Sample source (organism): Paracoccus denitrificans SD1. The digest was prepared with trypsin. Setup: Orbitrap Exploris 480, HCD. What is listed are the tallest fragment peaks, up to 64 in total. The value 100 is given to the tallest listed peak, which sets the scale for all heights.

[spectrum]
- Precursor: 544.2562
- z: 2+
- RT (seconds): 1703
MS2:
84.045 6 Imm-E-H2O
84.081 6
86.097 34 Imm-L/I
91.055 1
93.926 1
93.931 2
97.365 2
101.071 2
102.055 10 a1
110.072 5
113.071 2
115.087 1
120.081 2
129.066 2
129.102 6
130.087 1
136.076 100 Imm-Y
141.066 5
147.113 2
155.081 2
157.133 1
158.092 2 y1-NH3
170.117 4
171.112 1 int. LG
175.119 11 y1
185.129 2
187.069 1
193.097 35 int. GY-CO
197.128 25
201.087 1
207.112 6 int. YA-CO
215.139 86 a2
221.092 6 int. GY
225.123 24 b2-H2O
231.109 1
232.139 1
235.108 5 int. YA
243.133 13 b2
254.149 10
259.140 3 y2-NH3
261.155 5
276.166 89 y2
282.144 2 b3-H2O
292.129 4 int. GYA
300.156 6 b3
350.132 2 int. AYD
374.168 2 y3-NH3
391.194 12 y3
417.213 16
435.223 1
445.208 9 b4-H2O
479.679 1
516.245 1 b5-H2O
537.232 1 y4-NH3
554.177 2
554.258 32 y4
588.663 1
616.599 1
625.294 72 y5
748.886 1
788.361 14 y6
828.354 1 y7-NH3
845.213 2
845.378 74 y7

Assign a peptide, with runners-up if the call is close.
ELGYAYDTR, very high

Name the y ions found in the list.
y1, y2, y3, y4, y5, y6 and y7.

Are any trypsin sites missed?
None were missed.